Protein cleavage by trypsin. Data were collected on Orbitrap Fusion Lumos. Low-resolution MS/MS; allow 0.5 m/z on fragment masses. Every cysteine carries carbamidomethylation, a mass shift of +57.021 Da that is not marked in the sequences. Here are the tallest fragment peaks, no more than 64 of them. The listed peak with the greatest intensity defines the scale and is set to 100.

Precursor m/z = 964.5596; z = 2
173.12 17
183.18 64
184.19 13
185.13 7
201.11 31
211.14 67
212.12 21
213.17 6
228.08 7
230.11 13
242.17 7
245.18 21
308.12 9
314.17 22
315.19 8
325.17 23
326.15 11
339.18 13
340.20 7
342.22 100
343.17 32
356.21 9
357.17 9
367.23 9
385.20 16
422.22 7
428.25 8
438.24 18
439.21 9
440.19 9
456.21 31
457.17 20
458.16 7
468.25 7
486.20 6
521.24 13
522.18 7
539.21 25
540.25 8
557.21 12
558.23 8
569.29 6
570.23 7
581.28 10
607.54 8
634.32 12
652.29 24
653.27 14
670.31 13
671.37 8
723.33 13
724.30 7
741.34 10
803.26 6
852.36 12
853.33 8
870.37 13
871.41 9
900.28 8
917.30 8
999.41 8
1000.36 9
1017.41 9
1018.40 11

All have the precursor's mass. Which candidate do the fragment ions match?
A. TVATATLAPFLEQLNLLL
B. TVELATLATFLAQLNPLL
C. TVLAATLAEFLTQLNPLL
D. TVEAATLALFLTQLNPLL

Option: C; peptide: TVLAATLAEFLTQLNPLL.

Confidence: 99%
Annotated peaks:
245.18 → y2+
342.22 → y3+
569.29 → y5+
201.11 → b2+
314.17 → b3+
385.20 → b4+
557.21 → b6+
670.31 → b7+
741.34 → b8+
870.37 → b9+
1017.41 → b10+
228.08 → y2-NH3+
325.17 → y3-NH3+
183.18 → b2-H2O+
367.23 → b4-H2O+
539.21 → b6-H2O+
652.29 → b7-H2O+
723.33 → b8-H2O+
852.36 → b9-H2O+
999.41 → b10-H2O+
173.12 → a2+
428.25 → a5+
438.24 → b5-H2O+ or y4-H2O+
456.21 → y4+ or b5+
540.25 → b6-H2O+ iso1
724.30 → b8-H2O+ iso1
853.33 → b9-H2O+ iso1
871.41 → b9+ iso1